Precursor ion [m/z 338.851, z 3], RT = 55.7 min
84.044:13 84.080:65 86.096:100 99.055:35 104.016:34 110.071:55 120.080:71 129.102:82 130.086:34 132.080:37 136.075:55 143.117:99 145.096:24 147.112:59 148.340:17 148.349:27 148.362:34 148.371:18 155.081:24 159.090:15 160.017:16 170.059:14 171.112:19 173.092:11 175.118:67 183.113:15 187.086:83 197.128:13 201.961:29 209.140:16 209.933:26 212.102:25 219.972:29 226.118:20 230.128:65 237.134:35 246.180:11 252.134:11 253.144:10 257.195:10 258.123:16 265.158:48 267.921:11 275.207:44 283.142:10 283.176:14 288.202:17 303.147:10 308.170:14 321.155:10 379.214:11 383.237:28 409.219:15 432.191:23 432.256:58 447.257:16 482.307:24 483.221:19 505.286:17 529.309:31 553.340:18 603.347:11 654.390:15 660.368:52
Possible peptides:
1. AWPGGVGDKK - 99%
Formula: C46H71N13O13 | Calculated monoisotopic mass: 1013.5294 Da | Matched intensity: 25% | Bonds covered: 6 of 9 | Residues the ladder does not order: A1-W2, G5-V6, G7-D8
Peak identities:
- imm(K-NH3), 84.080
- y1-H2O, 129.102
- y1-NH3, 130.086
- y1, 147.112
- imm(W), 159.090
- a2, 230.128
- y8³⁺, 253.144
- y2-H2O, 257.195
- b2, 258.123
- y2, 275.207
- y8²⁺, 379.214
- y4, 447.257
- y6, 603.347
- y7, 660.368

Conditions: The digesting enzyme was trypsin. Fragmentation type: HCD.